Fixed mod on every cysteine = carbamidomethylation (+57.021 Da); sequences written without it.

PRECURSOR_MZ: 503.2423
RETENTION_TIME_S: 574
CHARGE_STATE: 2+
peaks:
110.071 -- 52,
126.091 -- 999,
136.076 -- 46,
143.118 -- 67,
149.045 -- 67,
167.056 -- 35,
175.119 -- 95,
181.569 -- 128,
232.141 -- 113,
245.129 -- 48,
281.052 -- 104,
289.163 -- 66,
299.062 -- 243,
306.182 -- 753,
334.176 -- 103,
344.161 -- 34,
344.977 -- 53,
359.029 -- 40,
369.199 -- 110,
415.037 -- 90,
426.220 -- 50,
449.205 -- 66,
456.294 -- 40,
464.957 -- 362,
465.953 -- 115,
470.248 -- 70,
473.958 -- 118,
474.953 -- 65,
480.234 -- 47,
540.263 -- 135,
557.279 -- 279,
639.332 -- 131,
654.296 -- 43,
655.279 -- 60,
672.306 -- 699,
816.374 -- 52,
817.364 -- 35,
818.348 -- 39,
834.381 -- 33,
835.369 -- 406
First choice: K[Acetyl]YDSTHGR
Est. probability: 99%
Lower-ranked matches: -
Modified residues: acetylation on K1
Elemental formula: C42H64N14O15
Calculated monoisotopic mass: 1004.4676 Da
Intensity explained: 66%
Bonds covered: 7 of 7
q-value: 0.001
Observed mass: 1004.470 Da
Order not shown by the fragments: none
Annotation: y1 +R (175.119), y2 +G (232.141), y3 +H (369.199), y4 +T (470.248), y5 +S (557.279), y6 +D (672.306), y7 +Y (835.369), b2 +K[Acetyl]Y (334.176), b3 +D (449.205), y6-H2O (654.296), y6-NH3 (655.279), y7-H2O (817.364), y7-NH3 (818.348), a1 (143.118), a2 (306.182), imm H (110.071), imm K(ac)-NH3 (126.091), imm Y (136.076)

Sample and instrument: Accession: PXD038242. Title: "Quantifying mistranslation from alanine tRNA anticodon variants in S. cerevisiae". Organism(s): Saccharomyces cerevisiae. Experimental condition: material: cells; medium: medium lacking leucine and uracil. Digested with trypsin. Acquisition details: instrument Orbitrap Eclipse, fragmentation HCD.